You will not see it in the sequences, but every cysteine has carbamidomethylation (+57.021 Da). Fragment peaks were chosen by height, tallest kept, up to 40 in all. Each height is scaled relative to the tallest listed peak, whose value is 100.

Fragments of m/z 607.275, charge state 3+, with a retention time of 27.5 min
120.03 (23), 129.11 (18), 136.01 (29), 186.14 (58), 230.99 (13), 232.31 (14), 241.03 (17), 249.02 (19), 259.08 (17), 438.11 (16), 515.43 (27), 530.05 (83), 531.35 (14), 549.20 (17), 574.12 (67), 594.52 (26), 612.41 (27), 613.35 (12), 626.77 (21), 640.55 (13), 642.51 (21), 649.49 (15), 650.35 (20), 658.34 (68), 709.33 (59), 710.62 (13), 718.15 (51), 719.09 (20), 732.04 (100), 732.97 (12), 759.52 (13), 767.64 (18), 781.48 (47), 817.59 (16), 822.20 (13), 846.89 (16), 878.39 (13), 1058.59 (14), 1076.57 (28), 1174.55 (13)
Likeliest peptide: EEVFQEPAEEERDGR
Est. probability: 0.90
Modifications: none
Monoisotopic mass: 1818.8020 Da
Intensity explained: 40%
Measured neutral mass: 1818.803 Da
Fragment ions:
120.03 23 imm(F)
129.11 18 unknown
136.01 29 unknown
186.14 58 unknown
230.99 13 a2
232.31 14 y2
241.03 17 b2-H2O
249.02 19 unknown
259.08 17 b2
438.11 16 unknown
515.43 27 unknown
530.05 83 y9^2 or b9^2
531.35 14 unknown
549.20 17 unknown
574.12 67 unknown
594.52 26 y10^2
612.41 27 unknown
613.35 12 unknown
626.77 21 unknown
640.55 13 unknown
642.51 21 unknown
649.49 15 y11-H2O^2
650.35 20 unknown
658.34 68 y11^2
709.33 59 unknown
710.62 13 unknown
718.15 51 unknown
719.09 20 unknown
732.04 100 y12^2
732.97 12 unknown
759.52 13 unknown
767.64 18 unknown
781.48 47 y13^2
817.59 16 unknown
822.20 13 unknown
846.89 16 unknown
878.39 13 unknown
1058.59 14 y9
1076.57 28 unknown
1174.55 13 unknown

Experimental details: The sample analysed here came from Homo sapiens. Digestion enzyme: trypsin. Fragment spectra were generated by HCD and measured on Orbitrap Eclipse. Fragments were measured at unit resolution, so match them within 0.5 m/z.